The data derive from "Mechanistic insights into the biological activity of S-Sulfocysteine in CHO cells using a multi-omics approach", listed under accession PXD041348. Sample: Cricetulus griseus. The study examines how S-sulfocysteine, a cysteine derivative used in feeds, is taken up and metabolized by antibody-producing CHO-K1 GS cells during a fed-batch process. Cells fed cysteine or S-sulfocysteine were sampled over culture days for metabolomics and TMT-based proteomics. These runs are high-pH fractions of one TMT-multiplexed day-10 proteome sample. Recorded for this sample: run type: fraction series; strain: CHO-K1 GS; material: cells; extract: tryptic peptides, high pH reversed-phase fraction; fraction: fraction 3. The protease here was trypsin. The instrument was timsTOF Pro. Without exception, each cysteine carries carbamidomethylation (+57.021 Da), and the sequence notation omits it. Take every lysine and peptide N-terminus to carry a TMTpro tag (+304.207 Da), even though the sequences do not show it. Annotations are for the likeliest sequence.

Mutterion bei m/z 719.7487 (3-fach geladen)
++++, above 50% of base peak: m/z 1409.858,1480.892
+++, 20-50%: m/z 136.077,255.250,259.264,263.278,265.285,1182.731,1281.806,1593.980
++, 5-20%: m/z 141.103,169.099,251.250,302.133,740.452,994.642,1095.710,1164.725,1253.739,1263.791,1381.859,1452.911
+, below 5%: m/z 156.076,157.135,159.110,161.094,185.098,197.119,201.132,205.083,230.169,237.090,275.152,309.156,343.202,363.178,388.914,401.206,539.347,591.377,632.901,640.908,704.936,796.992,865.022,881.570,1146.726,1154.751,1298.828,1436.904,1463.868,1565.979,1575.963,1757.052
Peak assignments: 205.08 y2 +AD; 302.13 y3 +P; 401.21 y4 +V; 881.57 b3 +KGS; 994.64 b4 +I; 1095.71 b5 +T; 1182.73 b6 +S; 1281.81 b7 +V; 1409.86 b8 +Q; 1480.89 b9 +A; 1593.98 b10 +I; 1757.05 b11 +Y; 539.35 b5-18^2; 1164.73 b6-18; 1263.79 b7-18; 632.90 b7-17^2; 1463.87 b9-17; 1575.96 b10-18; 1381.86 a8; 1452.91 a9; 1565.98 a10; 141.10 int PA-28; 169.10 int PA; 136.08 immonium Y
Plausible peptides: {"KGSITSVQAIYVPAD": 0.99}
Precursor mass error: -4.4 ppm
Explained intensity: 65%
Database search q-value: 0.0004
Specificity: one end was not made by the enzyme